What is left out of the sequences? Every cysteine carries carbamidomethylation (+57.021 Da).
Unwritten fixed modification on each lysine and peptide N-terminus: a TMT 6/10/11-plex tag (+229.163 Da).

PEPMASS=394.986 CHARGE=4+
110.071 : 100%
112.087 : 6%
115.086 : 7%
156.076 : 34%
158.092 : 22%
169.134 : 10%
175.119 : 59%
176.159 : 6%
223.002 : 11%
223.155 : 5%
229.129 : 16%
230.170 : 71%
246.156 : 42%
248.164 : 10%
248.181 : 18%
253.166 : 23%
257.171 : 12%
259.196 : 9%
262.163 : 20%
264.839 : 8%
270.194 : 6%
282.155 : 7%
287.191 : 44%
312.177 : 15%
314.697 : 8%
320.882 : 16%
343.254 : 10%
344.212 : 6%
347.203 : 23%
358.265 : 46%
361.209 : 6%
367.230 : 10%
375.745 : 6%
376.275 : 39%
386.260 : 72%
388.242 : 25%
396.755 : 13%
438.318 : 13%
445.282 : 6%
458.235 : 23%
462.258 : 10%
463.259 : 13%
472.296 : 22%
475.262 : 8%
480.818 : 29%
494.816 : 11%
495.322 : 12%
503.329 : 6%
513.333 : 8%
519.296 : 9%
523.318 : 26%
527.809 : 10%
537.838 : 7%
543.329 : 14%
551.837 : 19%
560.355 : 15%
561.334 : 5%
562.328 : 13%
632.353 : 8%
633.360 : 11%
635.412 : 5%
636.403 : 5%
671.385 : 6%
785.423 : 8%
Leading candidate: GVHLRPVNQTAR 99%
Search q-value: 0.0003 | Measured neutral mass: 1575.915 Da
Peak labels: 110.071 -> immonium H, 112.087 -> immonium R-NH3, 158.092 -> y1-NH3, 175.119 -> y1, 229.129 -> y2-NH3, 230.170 -> intact tag, 246.156 -> y2, 259.196 -> a1, 262.163 -> b3^2, 264.839 -> b5^3, 270.194 -> internal LR, 287.191 -> b1, 347.203 -> y3, 358.265 -> a2, 386.260 -> b2, 388.242 -> b5-NH3^2, 396.755 -> b5^2, 445.282 -> b6^2, 458.235 -> y4-NH3, 462.258 -> y8-H2O^2, 475.262 -> y4, 494.816 -> b7^2, 495.322 -> a3, 519.296 -> y9-NH3^2, 523.318 -> b3, 527.809 -> y9^2, 543.329 -> b8-NH3^2, 551.837 -> b8^2, 636.403 -> b4, 785.423 -> y7

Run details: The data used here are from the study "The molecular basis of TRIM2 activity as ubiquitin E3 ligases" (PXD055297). Species listed for the study: Homo sapiens and Mus musculus. Digestion: trypsin. These are HCD spectra.